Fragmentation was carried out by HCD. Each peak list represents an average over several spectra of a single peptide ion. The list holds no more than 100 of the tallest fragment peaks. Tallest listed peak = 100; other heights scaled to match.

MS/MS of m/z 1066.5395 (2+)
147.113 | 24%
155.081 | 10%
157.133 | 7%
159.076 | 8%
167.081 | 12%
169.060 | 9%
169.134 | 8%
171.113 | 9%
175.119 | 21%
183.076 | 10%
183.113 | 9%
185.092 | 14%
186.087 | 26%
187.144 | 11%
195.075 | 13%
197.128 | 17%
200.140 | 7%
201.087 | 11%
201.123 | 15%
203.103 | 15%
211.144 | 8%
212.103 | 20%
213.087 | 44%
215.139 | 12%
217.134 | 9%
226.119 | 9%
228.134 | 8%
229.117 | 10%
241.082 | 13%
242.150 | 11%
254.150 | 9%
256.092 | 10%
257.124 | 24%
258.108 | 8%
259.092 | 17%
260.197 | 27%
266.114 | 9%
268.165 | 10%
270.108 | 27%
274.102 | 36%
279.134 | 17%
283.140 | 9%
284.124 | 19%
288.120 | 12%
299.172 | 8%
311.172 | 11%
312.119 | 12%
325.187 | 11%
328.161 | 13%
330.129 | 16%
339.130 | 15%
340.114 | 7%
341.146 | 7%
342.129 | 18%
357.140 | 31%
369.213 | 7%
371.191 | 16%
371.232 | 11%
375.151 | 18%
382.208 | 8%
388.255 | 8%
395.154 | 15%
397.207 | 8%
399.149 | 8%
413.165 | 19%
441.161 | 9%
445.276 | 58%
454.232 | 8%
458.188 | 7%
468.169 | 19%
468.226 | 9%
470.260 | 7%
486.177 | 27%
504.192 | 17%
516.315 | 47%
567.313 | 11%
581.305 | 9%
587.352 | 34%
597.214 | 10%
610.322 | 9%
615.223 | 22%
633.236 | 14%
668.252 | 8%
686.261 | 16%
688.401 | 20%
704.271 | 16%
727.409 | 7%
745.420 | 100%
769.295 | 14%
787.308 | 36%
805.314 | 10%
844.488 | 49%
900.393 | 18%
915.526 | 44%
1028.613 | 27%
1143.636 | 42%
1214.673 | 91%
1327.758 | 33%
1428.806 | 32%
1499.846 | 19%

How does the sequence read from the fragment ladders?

Charge 2+ and m/z 1066.5395 put the neutral mass of the precursor at 2131.064 Da.

The y series is read from the C-terminus and starts from water plus a proton (19.018):
y1 147.113: +128.095 = K
y2 260.197: +113.084 = L/I
y3 388.255: +128.058 = Q
y4 445.276: +57.021 = G
y5 516.315: +71.039 = A
y6 587.352: +71.037 = A
y7 688.401: +101.049 = T
y8 745.420: +57.019 = G
y9 844.488: +99.068 = V
y10 915.526: +71.038 = A
y11 1028.613: +113.087 = L/I
y12 1143.636: +115.023 = D
y13 1214.673: +71.037 = A
y14 1327.758: +113.085 = L/I
y15 1428.806: +101.048 = T
y16 1499.846: +71.040 = A
MH+ minus the last y ion: 632.23 = residues not identified by this step

b-ion ladder, read starting at the N-terminus, from a single proton (1.007):
b? 274.102: +273.095 = possibly S + W
b? 375.151: +101.049 = T
b? 504.192: +129.041 = E
b? 633.236: +129.044 = tentatively E
b? 704.271: +71.035 = A
b? 805.314: +101.043 = T

These singly charged ions give only part of the sequence: <gap 273.095>TE<gap 129.044>ATLADLAVGTAAGQLK. Mass does not tell L from I, so L stands for either.

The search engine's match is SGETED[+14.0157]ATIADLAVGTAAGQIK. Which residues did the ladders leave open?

SGE weighs 273.096, for the gap of 273.095.
D[+14.0157] weighs 129.043, for the gap of 129.044.
Peptide mass: 2131.064 Da (calculated).

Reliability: almost certain
Assigned peaks:
745.420,y8
1214.673,y13
445.276,y4
844.488,y9
516.315,y5
915.526,y10
1143.636,y12
274.102,b3
787.308,b8-H2O
587.352,y6
1327.758,y14
1428.806,y15
357.140,b4-H2O
1028.613,y11
270.108,internal GET-H2O
260.197,y2
186.087,internal GQ
257.124,internal AGQ
147.113,y1
615.223,b6-H2O
688.401,y7
1499.846,y16
375.151,b4
900.393,b9-H2O
197.128,internal TI-H2O
259.092,internal ED[+14.0157]
504.192,b5
330.129,internal ED[+14.0157]A
686.261,b7-H2O
704.271,b7
371.191,internal ADLA
201.123,internal DL-CO
633.236,b6
241.082,internal ED[+14.0157]-H2O
328.161,internal AAGQ
288.120,internal GET
312.119,internal ED[+14.0157]A-H2O
215.139,internal TI
242.150,internal QI
371.232,y3-NH3
201.087,internal D[+14.0157]A
187.144,internal TI-CO
256.092,b3-H2O
805.314,b8
229.117,internal DL
171.113,internal AV
299.172,internal GQI
228.134,internal AVG
159.076,internal GT
388.255,y3
727.409,y8-H2O